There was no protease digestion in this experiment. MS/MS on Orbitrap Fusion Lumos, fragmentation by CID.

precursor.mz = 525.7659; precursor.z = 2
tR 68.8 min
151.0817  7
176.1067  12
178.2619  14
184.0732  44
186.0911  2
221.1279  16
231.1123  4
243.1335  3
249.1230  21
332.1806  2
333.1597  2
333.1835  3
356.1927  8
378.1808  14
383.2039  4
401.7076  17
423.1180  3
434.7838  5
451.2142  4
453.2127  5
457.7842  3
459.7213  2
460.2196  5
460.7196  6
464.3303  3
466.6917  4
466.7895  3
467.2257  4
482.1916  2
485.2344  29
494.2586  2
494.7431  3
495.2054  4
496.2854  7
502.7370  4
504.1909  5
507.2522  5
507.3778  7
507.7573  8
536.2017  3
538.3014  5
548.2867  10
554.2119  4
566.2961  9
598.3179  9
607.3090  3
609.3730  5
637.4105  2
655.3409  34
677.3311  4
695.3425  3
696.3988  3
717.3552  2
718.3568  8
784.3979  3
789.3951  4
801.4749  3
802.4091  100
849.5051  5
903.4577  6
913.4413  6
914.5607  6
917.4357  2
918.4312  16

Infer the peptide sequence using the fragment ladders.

Precursor at m/z 525.7659 and 2+, hence neutral mass 1049.517 Da.

The y ions, taken from the C-terminus, build up from water plus a proton (19.018):
y ion 356.1927: +337.1749 = a gap, not read here
y ion 485.2344: +129.0417 = E
y ion 598.3179: +113.0835 = L/I
y ion 655.3409: +57.0230 = G
y ion 802.4091: +147.0682 = F
y ion 903.4577: +101.0486 = T
The whole peptide (MH+) lies 147.07 above the last y ion, matching F

b series, reading in from the N-terminus, initial value a proton (1.007):
b2 249.1230: +248.1157 = a mass that would fit F + T
b4 453.2127: +204.0897 = a mass that would fit F + G
b5 566.2961: +113.0834 = L/I
b6 695.3425: +129.0464 = E
How far from the last b ion to MH+ minus water? 337.17 = a gap, not read here

Putting the steps together: FTFGLE<gap 337.1749>. This is not a full sequence. Any L could be I.

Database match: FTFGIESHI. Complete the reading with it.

Gap 337.1749 -> SHI (337.175)
The peptide's calculated mass is 1049.518 Da.

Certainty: secure
Labelled peaks: 221.1279 -> a2; 231.1123 -> b2-18; 249.1230 -> b2; 356.1927 -> y3; 378.1808 -> b3-18; 401.7076 -> y7^2; 451.2142 -> b8-18^2; 453.2127 -> b4; 460.2196 -> b8^2; 460.7196 -> b8^2 isotope; 467.2257 -> y4-18; 485.2344 -> y4; 538.3014 -> a5; 548.2867 -> b5-18; 566.2961 -> b5; 598.3179 -> y5; 655.3409 -> y6; 677.3311 -> b6-18; 695.3425 -> b6; 784.3979 -> y7-18; 802.4091 -> y7; 903.4577 -> y8
Probably mixed in: EIAQFQAEL, 2+, precursor 524.77. Ions: 243.1335 -> b2; 332.1806 -> y3; 607.3090 -> y5; 717.3552 -> b6; 917.4357 -> b8